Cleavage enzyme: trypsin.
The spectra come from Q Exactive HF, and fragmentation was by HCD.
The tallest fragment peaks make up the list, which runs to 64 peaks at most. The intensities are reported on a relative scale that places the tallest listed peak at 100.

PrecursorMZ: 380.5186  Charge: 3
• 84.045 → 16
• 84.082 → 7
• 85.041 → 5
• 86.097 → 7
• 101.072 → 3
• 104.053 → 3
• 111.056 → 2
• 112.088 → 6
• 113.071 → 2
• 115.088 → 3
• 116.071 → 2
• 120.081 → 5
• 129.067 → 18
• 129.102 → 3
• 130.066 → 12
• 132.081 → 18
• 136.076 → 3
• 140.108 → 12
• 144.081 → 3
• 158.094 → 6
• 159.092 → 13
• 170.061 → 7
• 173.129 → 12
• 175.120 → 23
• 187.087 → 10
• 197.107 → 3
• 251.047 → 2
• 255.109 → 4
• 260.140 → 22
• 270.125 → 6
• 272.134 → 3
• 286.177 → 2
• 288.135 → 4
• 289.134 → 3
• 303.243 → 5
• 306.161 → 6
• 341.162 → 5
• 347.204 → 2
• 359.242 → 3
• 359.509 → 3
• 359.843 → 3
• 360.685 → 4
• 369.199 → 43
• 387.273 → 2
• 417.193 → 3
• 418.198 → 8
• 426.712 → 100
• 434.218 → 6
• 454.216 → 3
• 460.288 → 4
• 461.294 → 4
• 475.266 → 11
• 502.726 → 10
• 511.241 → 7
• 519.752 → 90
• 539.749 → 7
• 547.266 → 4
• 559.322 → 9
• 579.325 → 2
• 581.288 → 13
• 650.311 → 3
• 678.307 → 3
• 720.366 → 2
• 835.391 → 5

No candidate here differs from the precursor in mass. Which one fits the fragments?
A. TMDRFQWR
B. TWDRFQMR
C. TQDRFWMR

Candidate B: TWDRFQMR. Matched fragment ions of the b and y series: 2 for A, 8 for B and 3 for C.

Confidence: secure
Assigned peaks:
426.71 y6^2
519.75 y7^2
369.20 y5^2
175.12 y1
260.14 a2
84.05 Imm-Q-NH3
581.29 y4
159.09 Imm-W
418.20 y6-NH3^2
511.24 y7-NH3^2
306.16 y2
434.22 y3
158.09 y1-NH3
112.09 Imm-R-NH3
270.13 b2-H2O
120.08 Imm-F
835.39 y6-NH3
288.14 b2
547.27 int(DRFQ)
360.69 y5-NH3^2
104.05 Imm-M
101.07 Imm-Q
289.13 y2-NH3
417.19 y3-NH3
272.13 int(DR)
720.37 y5-NH3